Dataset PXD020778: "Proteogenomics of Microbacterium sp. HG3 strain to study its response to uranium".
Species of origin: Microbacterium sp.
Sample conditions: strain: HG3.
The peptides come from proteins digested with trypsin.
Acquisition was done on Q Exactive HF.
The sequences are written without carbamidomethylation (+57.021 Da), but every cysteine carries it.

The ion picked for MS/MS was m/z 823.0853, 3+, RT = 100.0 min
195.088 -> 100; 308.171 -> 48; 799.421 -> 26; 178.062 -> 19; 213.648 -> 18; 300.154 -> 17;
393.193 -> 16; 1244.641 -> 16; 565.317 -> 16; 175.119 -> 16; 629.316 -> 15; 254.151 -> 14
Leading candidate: GHLTDDTLVATVMSNLGLHVAM(ox)R [very likely, 90%]
Molecular formula: C104H175N31O34S2
Calculated mass: 2466.2359 Da
Precursor mass error: -0.7 ppm
Neutral mass: 2466.234 Da
Marked peaks: 175.119 y1 +R | 393.193 y3 +AM(ox) | 629.316 y5 +HV | 799.421 y7 +GL | 1244.641 y11 | 195.088 b2 +GH | 308.171 b3 +L | 565.317 y5-CH4SO